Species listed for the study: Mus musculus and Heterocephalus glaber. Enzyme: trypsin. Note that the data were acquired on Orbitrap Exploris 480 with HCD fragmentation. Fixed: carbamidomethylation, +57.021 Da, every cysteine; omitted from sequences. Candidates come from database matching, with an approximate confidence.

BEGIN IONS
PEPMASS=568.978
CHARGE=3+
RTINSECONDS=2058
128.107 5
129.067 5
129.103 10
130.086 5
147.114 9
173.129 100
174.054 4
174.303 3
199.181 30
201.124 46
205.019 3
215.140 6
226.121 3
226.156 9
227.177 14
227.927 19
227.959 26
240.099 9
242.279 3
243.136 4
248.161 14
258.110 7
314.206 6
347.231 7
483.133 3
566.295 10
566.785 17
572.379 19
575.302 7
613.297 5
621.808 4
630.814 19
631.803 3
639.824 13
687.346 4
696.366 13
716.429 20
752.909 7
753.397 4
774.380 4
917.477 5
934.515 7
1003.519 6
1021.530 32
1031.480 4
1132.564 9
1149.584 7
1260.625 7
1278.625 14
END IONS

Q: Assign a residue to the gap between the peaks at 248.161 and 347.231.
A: Observed difference: 99.070. Matching residue: valine (V). Residue mass: 99.068.

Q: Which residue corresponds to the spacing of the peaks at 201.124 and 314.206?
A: Gap of 113.082 observed, consistent with residue mass 113.084 for leucine or isoleucine (L/I).

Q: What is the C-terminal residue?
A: Lysine, i.e. K.

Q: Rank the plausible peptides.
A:
1. TVIIEQSW[Dioxidation]GSPKVTK (90%)

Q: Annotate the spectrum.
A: 147.11 -> y1, 248.16 -> y2, 347.23 -> y3, 572.38 -> y5, 716.43 -> y7, 934.52 -> y8, 1021.53 -> y9, 1149.58 -> y10, 575.30 -> y10(2+), 1278.63 -> y11, 639.82 -> y11(2+), 696.37 -> y12(2+), 752.91 -> y13(2+), 201.12 -> b2, 314.21 -> b3, 129.10 -> y1-H2O, 130.09 -> y1-NH3, 917.48 -> y8-NH3, 1003.52 -> y9-H2O, 1132.56 -> y10-NH3, 566.30 -> y10-H2O(2+), 566.79 -> y10-NH3(2+), 1260.63 -> y11-H2O, 630.81 -> y11-H2O(2+), 687.35 -> y12-H2O(2+), 173.13 -> a2, 199.18 -> int. II-CO, 215.14 -> int. IE-CO, 226.16 -> int. PK, 227.18 -> int. II, 240.10 -> int. EQ-H2O, 243.14 -> int. IE, 258.11 -> int. EQ

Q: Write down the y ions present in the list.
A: y1, y2, y3, y5, y7, y8, y9, y10, y11, y12 and y13.

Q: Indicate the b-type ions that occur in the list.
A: b2 and b3.

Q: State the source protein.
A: 60 kDa heat shock protein, mitochondrial (Hspd1, P63038, Mus musculus), residues 61 to 75; the same sequence is also encoded elsewhere (other genes: 1).

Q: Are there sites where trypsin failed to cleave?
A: Missed cleavage count: 1; located after K12.